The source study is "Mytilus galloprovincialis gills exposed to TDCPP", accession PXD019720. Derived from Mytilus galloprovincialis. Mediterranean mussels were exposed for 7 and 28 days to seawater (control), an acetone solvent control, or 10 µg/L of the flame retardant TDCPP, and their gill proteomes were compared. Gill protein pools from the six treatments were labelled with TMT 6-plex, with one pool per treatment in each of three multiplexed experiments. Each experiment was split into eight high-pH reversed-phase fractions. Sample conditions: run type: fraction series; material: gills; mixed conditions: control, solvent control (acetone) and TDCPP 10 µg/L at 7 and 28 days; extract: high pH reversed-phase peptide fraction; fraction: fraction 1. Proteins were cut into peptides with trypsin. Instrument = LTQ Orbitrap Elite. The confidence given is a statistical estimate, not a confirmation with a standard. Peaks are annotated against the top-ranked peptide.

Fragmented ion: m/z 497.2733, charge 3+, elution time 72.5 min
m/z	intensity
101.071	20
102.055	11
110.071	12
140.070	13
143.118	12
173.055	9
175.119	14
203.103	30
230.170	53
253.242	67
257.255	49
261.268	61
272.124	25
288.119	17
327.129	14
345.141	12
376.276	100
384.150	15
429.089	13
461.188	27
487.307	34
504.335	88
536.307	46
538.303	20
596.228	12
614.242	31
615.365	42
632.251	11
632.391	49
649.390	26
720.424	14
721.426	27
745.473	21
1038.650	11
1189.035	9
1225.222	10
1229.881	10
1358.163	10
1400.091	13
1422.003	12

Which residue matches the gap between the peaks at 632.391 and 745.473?
That is a gap of 113.082, so it matches leucine or isoleucine (L/I) (residue mass 113.084).

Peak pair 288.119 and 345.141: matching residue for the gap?
The distance between the peaks is 57.022, which fits the residue mass of glycine (G), 57.021.

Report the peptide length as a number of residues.
12 residues in total.

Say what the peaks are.
- y1 +K[TMT6plex], 376.276
- y2 +Q, 504.335
- y3 +Q, 632.391
- y4 +I, 745.473
- b3 +TEG, 288.119
- b4 +G, 345.141
- b7 +TEG, 632.251
- y2-NH3, 487.307
- y3-NH3, 615.365
- b4-H2O, 327.129
- b7-H2O, 614.242
- a2, 203.103
- imm. Q, 101.071
- imm. E, 102.055
- whole tag, 230.170

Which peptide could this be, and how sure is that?
  TEGGTEGIIQQK[TMT6plex] [0.99]

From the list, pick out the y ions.
y1, y2, y3 and y4.